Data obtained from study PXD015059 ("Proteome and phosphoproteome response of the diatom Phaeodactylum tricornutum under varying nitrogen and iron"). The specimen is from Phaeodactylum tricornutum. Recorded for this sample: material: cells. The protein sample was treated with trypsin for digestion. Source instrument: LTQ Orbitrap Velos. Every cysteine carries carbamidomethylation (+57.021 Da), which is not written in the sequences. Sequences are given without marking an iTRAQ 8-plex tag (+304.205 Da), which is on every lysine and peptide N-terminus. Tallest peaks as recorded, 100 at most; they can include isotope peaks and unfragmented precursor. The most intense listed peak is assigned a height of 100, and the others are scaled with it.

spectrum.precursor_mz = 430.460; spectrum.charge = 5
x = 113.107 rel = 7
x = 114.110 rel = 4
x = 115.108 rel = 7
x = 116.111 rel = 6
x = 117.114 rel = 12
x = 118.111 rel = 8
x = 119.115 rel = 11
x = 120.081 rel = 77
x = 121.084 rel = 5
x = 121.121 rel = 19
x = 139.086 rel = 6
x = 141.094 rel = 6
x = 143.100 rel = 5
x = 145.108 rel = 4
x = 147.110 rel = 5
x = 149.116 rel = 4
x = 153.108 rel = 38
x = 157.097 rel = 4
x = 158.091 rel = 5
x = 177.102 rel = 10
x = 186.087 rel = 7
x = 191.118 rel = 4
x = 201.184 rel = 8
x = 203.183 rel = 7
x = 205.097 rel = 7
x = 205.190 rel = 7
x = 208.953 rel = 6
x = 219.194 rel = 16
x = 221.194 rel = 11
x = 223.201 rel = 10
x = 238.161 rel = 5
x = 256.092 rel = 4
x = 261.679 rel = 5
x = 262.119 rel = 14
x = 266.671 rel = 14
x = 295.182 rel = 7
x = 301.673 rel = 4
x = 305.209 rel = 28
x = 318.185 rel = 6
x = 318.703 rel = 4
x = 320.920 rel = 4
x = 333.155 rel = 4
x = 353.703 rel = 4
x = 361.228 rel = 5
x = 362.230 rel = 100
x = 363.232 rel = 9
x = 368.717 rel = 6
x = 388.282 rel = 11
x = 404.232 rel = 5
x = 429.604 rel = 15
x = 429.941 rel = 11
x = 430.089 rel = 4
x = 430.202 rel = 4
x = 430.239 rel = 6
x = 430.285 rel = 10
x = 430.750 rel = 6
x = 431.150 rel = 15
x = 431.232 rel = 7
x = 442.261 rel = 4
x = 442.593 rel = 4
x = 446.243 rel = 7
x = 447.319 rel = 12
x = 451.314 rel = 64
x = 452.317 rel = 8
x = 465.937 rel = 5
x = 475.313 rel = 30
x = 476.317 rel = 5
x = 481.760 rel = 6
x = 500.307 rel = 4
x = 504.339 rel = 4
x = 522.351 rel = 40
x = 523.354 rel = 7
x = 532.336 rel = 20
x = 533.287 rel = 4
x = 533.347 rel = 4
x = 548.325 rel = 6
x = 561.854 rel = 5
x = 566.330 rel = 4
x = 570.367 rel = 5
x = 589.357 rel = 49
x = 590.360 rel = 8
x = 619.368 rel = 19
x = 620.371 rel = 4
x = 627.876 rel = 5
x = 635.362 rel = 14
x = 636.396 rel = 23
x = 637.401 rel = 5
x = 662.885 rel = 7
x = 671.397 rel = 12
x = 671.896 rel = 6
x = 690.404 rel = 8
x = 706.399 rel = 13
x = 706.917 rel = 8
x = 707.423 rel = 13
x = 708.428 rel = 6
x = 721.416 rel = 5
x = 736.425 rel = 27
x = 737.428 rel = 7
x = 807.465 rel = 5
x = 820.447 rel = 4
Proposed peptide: GLGGFASDKANAK 0.90
Theoretical neutral mass: 2147.2467 Da
Share of listed intensity explained: 62%
Cleavages seen: 12 of 12
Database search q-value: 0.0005
Protein: Nitrate/nitrite transporter (PTTT1_LOCUS48196, A0A8J9X9F9)
Location: 307-319
Protein's organism: Phaeodactylum tricornutum
Order taken from the database: none
Fragment ions: b1 = 362.23, y1 = 451.31, b4 = 589.36, y2 = 522.35, b2 = 475.31, tag ion = 305.21, b5 = 736.43, y3 = 636.40, b3 = 532.34, reporter = 121.12, y3-NH3 = 619.37, int SDK = 635.36, int GGF = 262.12, y4 = 707.42, int ASDK = 706.40, a2 = 447.32, reporter = 117.11, y7++ = 671.40, reporter = 119.12, int GF-CO = 177.10, b1 isotope = 363.23, y8++ = 706.92, y1 isotope = 452.32, y4-NH3 = 690.40, reporter = 118.11, b4 isotope = 590.36, b5 isotope = 737.43, int GF = 205.10, int AN = 186.09, reporter = 113.11, y2 isotope = 523.35, y7-NH3++ = 662.89, reporter = 115.11, y7++ isotope = 671.90, a5 = 708.43, reporter = 116.11, y5-NH3++ = 561.85, y2++ = 261.68, b9++ = 721.42, b2 isotope = 476.32, int AN-CO = 158.09, y3 isotope = 637.40, y5++ = 570.37, b6 = 807.47, y6++ = 627.88, y3++ = 318.70, int GGFA = 333.16, a3 = 504.34, y3-NH3 isotope = 620.37, reporter = 114.11